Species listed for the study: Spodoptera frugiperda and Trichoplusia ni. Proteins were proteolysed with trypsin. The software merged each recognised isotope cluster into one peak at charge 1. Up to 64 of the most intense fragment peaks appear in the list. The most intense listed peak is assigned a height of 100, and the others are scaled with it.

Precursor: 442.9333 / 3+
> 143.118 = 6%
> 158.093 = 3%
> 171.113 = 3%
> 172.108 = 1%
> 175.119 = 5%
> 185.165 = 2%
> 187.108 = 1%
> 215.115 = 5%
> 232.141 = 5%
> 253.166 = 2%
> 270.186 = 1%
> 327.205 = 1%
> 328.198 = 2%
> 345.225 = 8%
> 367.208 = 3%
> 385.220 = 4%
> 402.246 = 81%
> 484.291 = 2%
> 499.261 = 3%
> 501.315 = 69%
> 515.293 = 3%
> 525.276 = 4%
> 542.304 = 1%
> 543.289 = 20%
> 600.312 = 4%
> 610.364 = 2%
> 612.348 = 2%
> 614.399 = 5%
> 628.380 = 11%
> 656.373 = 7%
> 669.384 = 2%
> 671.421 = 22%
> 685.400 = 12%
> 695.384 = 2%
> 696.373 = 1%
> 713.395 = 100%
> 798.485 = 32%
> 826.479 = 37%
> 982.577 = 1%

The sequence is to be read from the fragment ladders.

The precursor ion at m/z 442.9333 carries charge 3+, so its neutral mass is 1325.778 Da.

We read the y series from the C-terminus, starting from water plus a proton (19.018):
y1 175.119: +156.101 = R
y2 232.141: +57.022 = G
y3 345.225: +113.084 = L/I
y4 402.246: +57.021 = G
y5 501.315: +99.069 = V
y6 614.399: +113.084 = L/I
y7 671.421: +57.022 = G
MH+ exceeds the last y ion by 655.36, corresponding to unidentified residues

b series, read from the N-terminus, starting from a proton (1.007):
b 543.289: +542.282 = unidentified residues
b 656.373: +113.084 = L/I
b 713.395: +57.022 = G
b 826.479: +113.084 = L/I
b 982.577: +156.098 = a gap (could be R, or G + V, in either order)
MH+ minus water minus the last b ion: 326.20 = unidentified residues

These singly charged ions give only part of the sequence: <gap 542.282>LGLVGLGR. Mass does not tell L from I, so L stands for either.

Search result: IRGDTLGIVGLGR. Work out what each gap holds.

- IRGDT: calculated 542.281, observed 542.282
Its calculated mass is 1325.778 Da, and the precursor gives 1325.778.

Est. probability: 99%
Ions assigned:
- 175.119: y(1)
- 232.141: y(2)
- 345.225: y(3)
- 402.246: y(4)
- 501.315: y(5)
- 614.399: y(6)
- 671.421: y(7)
- 543.289: b(5)
- 656.373: b(6)
- 713.395: b(7)
- 826.479: b(8)
- 982.577: b(10)
- 158.093: y(1)-NH3
- 215.115: y(2)-NH3
- 328.198: y(3)-NH3
- 385.220: y(4)-NH3
- 484.291: y(5)-NH3
- 253.166: b(2)-NH3
- 525.276: b(5)-H2O
- 695.384: b(7)-H2O
- 696.373: b(7)-NH3
- 515.293: a(5)
- 628.380: a(6)
- 685.400: a(7)
- 798.485: a(8)
- 143.118: LG-CO internal
- 171.113: LG internal
- 327.205: GIVG internal